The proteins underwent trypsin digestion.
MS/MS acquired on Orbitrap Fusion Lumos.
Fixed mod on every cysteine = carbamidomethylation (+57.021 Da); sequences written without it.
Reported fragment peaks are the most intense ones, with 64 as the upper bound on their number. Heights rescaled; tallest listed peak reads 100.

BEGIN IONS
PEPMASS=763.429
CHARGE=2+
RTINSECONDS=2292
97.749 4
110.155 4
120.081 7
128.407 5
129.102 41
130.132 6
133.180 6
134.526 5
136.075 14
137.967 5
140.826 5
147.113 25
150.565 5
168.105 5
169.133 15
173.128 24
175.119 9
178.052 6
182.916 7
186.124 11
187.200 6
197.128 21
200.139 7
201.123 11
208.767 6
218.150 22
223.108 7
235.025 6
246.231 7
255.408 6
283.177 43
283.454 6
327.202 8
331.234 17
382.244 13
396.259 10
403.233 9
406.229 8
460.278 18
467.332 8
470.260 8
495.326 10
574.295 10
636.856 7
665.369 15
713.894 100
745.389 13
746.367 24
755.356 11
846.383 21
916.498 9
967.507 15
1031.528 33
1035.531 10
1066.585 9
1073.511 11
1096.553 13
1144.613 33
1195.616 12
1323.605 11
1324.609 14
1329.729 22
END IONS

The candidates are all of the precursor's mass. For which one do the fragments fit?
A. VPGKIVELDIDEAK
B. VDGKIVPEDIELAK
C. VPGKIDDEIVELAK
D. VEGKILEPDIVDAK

Which one? C, VPGKIDDEIVELAK. The counts of b and y ions that match are 11 for A, 7 for B, 17 for C and 3 for D.

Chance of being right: 99%
Matched peaks: y1 +K 147.113 | y2 +A 218.150 | y3 +L 331.234 | y4 +E 460.278 | y8 916.498 | y9 +D 1031.528 | y10 +I 1144.613 | y11^2 +K 636.856 | y12 +G 1329.729 | y12^2 665.369 | y13^2 +P 713.894 | b2 +VP 197.128 | b4 +GK 382.244 | b5 +I 495.326 | b9 967.507 | b10 +V 1066.585 | b11 +E 1195.616 | y1-H2O 129.102 | y2-H2O 200.139 | y2-NH3 201.123 | a2 169.133 | a5 467.332 | int. GK 186.124 | int. PGK 283.177 | int. PGKI 396.259